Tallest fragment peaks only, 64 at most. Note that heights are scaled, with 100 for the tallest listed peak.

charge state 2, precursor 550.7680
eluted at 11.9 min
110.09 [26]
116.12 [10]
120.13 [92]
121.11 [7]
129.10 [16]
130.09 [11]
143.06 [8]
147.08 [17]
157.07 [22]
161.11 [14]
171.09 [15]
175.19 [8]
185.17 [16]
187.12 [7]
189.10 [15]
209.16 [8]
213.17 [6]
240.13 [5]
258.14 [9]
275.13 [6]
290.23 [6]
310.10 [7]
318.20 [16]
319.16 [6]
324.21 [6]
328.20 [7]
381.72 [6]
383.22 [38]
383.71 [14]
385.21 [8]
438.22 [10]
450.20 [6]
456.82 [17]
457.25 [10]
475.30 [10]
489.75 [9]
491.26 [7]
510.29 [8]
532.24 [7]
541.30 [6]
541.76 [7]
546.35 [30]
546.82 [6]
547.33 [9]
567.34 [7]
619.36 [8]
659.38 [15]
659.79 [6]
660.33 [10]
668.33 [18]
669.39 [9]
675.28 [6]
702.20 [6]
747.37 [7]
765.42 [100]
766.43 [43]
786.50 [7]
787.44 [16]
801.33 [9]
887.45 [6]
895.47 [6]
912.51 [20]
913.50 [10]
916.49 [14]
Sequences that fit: {"STFPTEYQK": "99%"}
Mods: none
Molecular formula: C50H73N11O17
Mass error: +2.6 ppm
Explained intensity: 55%
Protein: Antitoxin SocA-like Panacea domain-containing protein (Nmar_1211, A9A5V2)
Protein positions: 98-106
Measured neutral mass: 1099.521 Da
Fragment annotation: 120.13 (F immonium) | 129.10 (y1-H2O) | 147.08 (y1) | 161.11 (a2) | 171.09 (b2-H2O) | 189.10 (b2) | 258.14 (y2-NH3) | 275.13 (y2) | 318.20 (b3-H2O) | 383.22 (y6²⁺) | 438.22 (y3) | 456.82 (y7²⁺) | 541.76 (precursor-H2O²⁺) | 567.34 (y4) | 668.33 (y5) | 669.39 (y5 13C) | 747.37 (y6-H2O) | 765.42 (y6) | 766.43 (y6 13C) | 895.47 (y7-NH3) | 912.51 (y7) | 913.50 (y7 13C)

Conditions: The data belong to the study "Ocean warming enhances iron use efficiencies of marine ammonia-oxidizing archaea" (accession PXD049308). The material is from Nitrosopumilus maritimus SCM1. Conditions of this sample: strain: SCM1; material: whole cells; medium: trace metal clean medium with 1 mM ammonia. Enzymatic digestion was performed using trypsin. Source instrument: Orbitrap Fusion. The fragment scans are low resolution (about ±0.5 m/z).